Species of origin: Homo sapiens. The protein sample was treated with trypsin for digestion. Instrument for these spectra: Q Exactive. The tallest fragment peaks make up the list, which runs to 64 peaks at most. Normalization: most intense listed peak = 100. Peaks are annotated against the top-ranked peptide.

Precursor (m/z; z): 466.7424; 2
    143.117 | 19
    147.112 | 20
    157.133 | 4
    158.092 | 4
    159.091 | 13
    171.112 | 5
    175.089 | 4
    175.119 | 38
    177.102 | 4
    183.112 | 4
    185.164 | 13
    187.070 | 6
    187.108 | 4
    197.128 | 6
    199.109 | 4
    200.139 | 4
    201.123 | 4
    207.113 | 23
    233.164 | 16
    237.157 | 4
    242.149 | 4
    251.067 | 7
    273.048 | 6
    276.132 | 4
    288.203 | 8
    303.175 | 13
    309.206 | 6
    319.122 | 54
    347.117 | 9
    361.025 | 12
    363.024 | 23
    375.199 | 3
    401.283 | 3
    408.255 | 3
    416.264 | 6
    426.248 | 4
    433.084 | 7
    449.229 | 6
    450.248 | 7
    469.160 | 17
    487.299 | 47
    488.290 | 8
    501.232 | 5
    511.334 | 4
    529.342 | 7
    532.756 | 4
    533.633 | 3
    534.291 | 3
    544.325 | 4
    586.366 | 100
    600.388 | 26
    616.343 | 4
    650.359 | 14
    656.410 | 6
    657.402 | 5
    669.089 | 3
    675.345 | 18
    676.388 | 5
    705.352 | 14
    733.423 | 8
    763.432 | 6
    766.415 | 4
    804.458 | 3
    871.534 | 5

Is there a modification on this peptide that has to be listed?
Yes. What should be reported: carbamidomethylation on C1.

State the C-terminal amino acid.
Arginine (R)

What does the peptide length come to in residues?
Residue count: 8.

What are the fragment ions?
175.119 y1 +R, 303.175 y3 +GA, 416.264 y4 +L, 487.299 y5 +A, 586.366 y6 +V, 347.117 b2 +C(cam)W, 158.092 y1-17, 319.122 a2, 143.117 int(VA-28), 171.112 int(VA), 242.149 int(ALG), 159.091 Imm-W

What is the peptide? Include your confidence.
  C(cam)WVALGAR: very strong